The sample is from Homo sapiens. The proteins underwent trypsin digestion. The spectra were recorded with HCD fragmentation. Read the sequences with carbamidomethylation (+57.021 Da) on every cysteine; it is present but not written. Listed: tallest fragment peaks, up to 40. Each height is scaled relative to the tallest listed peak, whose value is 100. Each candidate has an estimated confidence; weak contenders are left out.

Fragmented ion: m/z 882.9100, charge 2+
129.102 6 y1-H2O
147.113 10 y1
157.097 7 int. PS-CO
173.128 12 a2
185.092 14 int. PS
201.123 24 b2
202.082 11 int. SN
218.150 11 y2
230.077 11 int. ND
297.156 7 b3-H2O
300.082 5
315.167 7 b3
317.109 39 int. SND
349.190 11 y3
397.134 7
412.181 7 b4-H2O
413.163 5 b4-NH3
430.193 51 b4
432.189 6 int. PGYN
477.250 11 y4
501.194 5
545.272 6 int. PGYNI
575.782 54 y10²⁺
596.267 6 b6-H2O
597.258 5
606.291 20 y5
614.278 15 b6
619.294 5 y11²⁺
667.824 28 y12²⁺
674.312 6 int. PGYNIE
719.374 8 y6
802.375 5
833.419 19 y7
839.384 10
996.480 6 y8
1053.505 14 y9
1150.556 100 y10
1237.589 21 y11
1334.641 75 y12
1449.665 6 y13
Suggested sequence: ISNDPSPGYNIEQMAK picked at isotope +1
Probability correct: 90%
PTMs: none
Bonds covered: 14 of 15
Protein match: tRNA N6-adenosine threonylcarbamoyltransferase (OSGEP, Q9NPF4)
Residues: 170-185
Measured neutral mass: 1763.805 Da (M+1 peak)
Order not fixed by the main ion series: I1-S2